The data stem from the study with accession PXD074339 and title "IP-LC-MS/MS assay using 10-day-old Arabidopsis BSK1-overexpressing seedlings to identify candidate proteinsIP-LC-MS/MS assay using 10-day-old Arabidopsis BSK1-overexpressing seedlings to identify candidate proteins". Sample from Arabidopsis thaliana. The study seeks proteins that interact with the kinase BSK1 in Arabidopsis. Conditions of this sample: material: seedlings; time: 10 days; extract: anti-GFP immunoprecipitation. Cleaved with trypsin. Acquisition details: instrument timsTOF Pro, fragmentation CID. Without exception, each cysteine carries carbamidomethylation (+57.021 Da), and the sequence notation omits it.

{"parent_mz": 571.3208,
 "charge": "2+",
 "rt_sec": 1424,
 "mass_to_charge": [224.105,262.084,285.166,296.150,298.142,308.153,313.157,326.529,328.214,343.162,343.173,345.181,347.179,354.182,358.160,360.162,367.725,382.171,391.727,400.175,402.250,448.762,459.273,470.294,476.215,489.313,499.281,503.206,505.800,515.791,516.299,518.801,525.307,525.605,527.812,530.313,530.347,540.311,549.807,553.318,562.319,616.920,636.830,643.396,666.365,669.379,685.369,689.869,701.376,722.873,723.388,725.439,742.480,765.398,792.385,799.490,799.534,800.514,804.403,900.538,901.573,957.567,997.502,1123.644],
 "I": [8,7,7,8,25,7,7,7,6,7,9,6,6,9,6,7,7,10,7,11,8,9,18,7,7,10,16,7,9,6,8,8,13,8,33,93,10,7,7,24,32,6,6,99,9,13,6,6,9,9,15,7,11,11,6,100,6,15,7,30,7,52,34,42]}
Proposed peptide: SPGTGVIAGGAVR (confidence 99%)
Matched intensity: 51% | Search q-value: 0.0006 | Precursor neutral mass: 1140.627 Da | Specificity: one end was not made by the enzyme | Order not fixed by the main ion series: G5-V6, G10-R13
Assignments: 402.250 = y4 | 459.273 = y5 | 530.313 = y6 | 643.396 = y7 | 799.490 = y9 | 900.538 = y10 | 957.567 = y11 | 527.812 = y12^2 | 343.162 = b4 | 725.439 = y8-NH3 | 518.801 = y12-H2O^2 | 224.105 = b3-H2O | 562.319 = prec-H2O^2 | 313.157 = int. PGTG | 525.307 = int. PGTGVI